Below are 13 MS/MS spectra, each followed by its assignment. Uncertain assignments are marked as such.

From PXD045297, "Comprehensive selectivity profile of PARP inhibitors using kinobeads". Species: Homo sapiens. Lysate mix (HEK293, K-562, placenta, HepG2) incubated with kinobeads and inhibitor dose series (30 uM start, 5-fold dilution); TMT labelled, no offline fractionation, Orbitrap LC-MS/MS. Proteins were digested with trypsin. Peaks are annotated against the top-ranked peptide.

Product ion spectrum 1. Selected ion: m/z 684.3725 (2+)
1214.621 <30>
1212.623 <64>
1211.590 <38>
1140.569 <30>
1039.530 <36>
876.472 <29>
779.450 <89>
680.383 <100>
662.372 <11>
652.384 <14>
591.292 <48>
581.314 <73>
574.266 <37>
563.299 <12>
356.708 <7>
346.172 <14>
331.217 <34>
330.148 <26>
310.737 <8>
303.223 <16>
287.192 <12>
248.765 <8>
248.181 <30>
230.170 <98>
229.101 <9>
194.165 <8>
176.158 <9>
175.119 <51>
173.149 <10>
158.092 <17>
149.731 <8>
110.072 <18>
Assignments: none
Match: not identified

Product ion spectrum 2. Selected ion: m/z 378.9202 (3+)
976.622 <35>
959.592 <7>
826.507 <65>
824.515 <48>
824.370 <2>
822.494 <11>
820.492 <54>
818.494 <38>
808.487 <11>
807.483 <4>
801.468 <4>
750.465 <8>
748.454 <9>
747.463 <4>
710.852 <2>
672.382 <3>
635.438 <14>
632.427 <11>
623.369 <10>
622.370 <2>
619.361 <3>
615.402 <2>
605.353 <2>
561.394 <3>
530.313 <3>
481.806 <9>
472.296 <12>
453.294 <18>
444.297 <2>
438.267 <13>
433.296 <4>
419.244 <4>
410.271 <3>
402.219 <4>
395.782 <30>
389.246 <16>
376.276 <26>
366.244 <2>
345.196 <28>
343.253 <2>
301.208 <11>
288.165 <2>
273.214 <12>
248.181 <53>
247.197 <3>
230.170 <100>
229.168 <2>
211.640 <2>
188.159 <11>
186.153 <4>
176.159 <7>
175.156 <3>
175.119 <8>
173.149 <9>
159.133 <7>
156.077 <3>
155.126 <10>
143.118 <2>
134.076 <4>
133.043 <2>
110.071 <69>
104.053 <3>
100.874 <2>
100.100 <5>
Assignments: none
Match: unassigned

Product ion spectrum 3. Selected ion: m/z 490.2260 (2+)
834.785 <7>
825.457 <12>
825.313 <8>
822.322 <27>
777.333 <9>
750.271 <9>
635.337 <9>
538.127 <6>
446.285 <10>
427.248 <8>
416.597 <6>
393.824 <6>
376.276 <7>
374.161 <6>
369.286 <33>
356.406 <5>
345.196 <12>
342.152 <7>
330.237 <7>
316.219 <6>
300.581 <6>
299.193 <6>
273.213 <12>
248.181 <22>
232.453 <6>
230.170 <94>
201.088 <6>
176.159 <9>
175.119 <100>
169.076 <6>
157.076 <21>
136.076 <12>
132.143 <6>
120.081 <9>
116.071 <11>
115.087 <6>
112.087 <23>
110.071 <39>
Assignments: none
Match: unidentified

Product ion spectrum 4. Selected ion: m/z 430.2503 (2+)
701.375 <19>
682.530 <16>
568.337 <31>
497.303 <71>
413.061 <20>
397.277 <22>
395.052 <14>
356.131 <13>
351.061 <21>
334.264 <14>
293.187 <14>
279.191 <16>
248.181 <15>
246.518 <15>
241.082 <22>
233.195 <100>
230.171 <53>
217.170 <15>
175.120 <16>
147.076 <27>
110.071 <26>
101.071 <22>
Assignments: none
Match: no peptide assigned

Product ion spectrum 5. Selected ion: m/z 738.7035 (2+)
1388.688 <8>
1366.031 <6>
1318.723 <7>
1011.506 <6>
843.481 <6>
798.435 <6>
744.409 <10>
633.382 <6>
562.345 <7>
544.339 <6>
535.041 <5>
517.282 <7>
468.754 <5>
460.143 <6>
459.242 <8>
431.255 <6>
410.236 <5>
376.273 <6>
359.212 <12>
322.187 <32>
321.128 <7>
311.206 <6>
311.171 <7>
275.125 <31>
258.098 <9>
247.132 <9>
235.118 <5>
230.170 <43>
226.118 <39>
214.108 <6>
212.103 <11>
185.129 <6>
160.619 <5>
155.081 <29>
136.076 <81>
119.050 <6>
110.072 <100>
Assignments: none
Match: no confident match

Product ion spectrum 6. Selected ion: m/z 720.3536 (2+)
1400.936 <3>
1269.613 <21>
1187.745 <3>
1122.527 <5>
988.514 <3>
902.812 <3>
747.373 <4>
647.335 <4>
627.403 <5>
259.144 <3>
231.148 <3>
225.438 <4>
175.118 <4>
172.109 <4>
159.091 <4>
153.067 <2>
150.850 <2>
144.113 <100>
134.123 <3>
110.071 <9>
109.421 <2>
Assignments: none
Match: unidentified

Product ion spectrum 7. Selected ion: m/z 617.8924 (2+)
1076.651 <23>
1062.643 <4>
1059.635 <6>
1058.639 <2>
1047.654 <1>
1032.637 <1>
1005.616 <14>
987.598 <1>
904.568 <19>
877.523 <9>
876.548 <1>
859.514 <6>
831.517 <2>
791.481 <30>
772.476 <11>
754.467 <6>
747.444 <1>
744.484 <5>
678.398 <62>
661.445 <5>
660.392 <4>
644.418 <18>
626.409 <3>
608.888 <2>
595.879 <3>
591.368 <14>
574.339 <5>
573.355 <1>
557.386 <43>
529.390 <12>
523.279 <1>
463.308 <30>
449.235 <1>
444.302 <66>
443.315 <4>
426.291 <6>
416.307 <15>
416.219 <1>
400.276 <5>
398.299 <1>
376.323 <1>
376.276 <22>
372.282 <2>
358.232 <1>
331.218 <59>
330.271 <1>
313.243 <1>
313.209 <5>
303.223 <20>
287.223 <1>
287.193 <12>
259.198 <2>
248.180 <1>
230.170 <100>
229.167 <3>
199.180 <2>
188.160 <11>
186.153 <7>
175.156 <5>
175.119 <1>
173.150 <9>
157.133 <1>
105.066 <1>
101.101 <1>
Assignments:
| m/z | ion |
|---|---|
| 376.28 | y1 +K[+229.1629] |
| 463.31 | y2 +S |
| 591.37 | y3 +Q |
| 678.40 | y4 +S |
| 791.48 | y5 +I |
| 904.57 | y6 +L |
| 331.22 | b1 +[+229.1629]-T |
| 444.30 | b2 +L |
| 557.39 | b3 +I |
| 644.42 | b4 +S |
| 772.48 | b5 +Q |
| 859.51 | b6 +S |
| 573.36 | y3-H2O |
| 574.34 | y3-NH3 |
| 660.39 | y4-H2O |
| 426.29 | b2-H2O |
| 626.41 | b4-H2O |
| 754.47 | b5-H2O |
| 303.22 | a1 |
| 416.31 | a2 |
| 529.39 | a3 |
| 744.48 | a5 |
| 831.52 | a6 |
| 608.89 | p-H2O 2+ |
| 230.17 | whole tag |
Match: [+229.1629]-TLISQSK[+229.1629], 90%

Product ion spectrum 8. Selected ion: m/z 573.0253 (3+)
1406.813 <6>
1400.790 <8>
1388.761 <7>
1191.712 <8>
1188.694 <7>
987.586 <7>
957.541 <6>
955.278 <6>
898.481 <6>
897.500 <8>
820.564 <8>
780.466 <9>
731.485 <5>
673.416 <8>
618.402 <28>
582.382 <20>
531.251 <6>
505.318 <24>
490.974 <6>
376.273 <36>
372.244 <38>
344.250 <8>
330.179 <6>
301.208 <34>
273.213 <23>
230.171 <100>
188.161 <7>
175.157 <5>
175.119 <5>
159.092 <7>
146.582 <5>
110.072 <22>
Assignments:
| m/z | ion |
|---|---|
| 376.27 | y1 +K[+229.1629] |
| 820.56 | y3 +SK[+229.1629] |
| 673.42 | y7 2+ |
| 301.21 | b1 +[+229.1629]-A |
| 372.24 | b2 +A |
| 582.38 | b4 +PL |
| 897.50 | b6 +WE |
| 273.21 | a1 |
| 344.25 | a2 |
| 159.09 | immonium W |
| 230.17 | whole tag |
Match: [+229.1629]-AAPLWESK[+229.1629]K[+229.1629], 80%

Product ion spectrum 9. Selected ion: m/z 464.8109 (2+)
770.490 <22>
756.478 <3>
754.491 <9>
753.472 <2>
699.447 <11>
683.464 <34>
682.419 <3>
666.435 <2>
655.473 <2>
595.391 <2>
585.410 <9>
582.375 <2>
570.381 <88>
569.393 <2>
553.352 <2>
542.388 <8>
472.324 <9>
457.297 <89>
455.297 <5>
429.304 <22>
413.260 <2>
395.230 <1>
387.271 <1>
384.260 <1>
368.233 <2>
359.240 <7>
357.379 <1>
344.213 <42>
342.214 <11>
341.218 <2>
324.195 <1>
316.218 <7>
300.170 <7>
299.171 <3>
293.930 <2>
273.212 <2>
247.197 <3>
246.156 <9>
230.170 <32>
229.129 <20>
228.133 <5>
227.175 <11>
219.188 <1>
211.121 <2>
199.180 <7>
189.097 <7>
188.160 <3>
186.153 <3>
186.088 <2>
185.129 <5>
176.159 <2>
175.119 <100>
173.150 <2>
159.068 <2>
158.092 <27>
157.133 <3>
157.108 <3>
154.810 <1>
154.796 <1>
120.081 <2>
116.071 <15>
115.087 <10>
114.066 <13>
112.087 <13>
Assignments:
| m/z | ion |
|---|---|
| 175.12 | y1 +R |
| 246.16 | y2 +A |
| 359.24 | y3 +L |
| 472.32 | y4 +L |
| 457.30 | b3 +[+229.1629]-GVA |
| 570.38 | b4 +L |
| 683.46 | b5 +L |
| 157.11 | y1-H2O |
| 158.09 | y1-NH3 |
| 229.13 | y2-NH3 |
| 342.21 | y3-NH3 |
| 455.30 | y4-NH3 |
| 429.30 | a3 |
| 542.39 | a4 |
| 655.47 | a5 |
| 157.13 | int. AL-CO |
| 185.13 | int. AL |
| 199.18 | int. LL-CO |
| 227.18 | int. LL |
| 112.09 | immonium R-NH3 |
| 230.17 | whole tag |
Match: [+229.1629]-GVALLAR, 40%

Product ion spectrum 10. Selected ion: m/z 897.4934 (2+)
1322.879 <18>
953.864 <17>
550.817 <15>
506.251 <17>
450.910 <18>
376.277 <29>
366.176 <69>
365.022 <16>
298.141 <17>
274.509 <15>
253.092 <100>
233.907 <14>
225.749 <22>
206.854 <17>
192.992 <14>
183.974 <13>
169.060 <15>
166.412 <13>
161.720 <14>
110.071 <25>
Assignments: none
Match: none found

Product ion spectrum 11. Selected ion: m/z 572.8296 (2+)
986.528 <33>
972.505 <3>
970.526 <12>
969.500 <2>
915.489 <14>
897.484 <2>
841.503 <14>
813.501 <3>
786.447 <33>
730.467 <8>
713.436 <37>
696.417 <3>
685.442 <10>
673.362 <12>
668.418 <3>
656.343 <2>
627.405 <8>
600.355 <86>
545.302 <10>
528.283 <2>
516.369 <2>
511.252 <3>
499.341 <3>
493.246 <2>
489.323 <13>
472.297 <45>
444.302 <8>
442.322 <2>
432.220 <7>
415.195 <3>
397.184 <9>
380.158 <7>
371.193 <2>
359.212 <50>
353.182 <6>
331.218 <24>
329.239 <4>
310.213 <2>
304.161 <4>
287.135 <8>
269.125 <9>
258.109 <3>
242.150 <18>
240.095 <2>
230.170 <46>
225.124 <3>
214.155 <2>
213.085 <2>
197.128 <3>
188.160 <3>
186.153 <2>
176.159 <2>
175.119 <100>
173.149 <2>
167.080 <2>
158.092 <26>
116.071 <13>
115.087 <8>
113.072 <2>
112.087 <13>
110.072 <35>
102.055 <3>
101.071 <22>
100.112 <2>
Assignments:
| m/z | ion |
|---|---|
| 175.12 | y1 +R |
| 304.16 | y2 +E |
| 432.22 | y3 +Q |
| 545.30 | y4 +L |
| 673.36 | y5 +Q |
| 786.45 | y6 +I |
| 359.21 | b1 +[+229.1629]-E |
| 472.30 | b2 +I |
| 600.36 | b3 +Q |
| 713.44 | b4 +L |
| 841.50 | b5 +Q |
| 158.09 | y1-NH3 |
| 287.14 | y2-NH3 |
| 415.20 | y3-NH3 |
| 528.28 | y4-NH3 |
| 696.42 | b4-NH3 |
| 331.22 | a1 |
| 444.30 | a2 |
| 685.44 | a4 |
| 813.50 | a5 |
| 214.16 | int. IQ-CO |
| 240.10 | int. QE-H2O |
| 242.15 | int. IQ |
| 258.11 | int. QE |
| 353.18 | int. LQE-H2O |
| 371.19 | int. LQE |
| 101.07 | immonium Q |
| 102.06 | immonium E |
| 112.09 | immonium R-NH3 |
| 230.17 | whole tag |
Match: [+229.1629]-EIQLQER, 95%

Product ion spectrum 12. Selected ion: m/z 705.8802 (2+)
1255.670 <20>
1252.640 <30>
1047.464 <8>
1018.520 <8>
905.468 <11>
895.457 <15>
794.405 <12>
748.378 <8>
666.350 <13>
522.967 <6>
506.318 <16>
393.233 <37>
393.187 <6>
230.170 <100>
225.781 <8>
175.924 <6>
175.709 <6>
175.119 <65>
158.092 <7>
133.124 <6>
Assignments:
| m/z | ion |
|---|---|
| 175.12 | y1 +R |
| 393.23 | b1 +[+229.1629]-Y |
| 506.32 | b2 +L |
| 666.35 | b3 +C[+57.0215] |
| 794.41 | b4 +Q |
| 895.46 | b5 +T |
| 158.09 | y1-NH3 |
| 230.17 | whole tag |
Match: [+229.1629]-YLC[+57.0215]QTLVER, 85%

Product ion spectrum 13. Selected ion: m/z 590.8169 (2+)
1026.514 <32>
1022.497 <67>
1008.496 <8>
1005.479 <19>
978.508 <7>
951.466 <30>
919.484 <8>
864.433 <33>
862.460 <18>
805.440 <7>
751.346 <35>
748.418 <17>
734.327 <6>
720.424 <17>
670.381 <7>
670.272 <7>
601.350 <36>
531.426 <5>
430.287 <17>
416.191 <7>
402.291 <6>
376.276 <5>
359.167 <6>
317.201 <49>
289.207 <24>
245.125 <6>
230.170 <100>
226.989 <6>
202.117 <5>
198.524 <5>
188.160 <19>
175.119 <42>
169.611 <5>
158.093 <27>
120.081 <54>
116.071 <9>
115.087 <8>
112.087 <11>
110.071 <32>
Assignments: none
Match: unassigned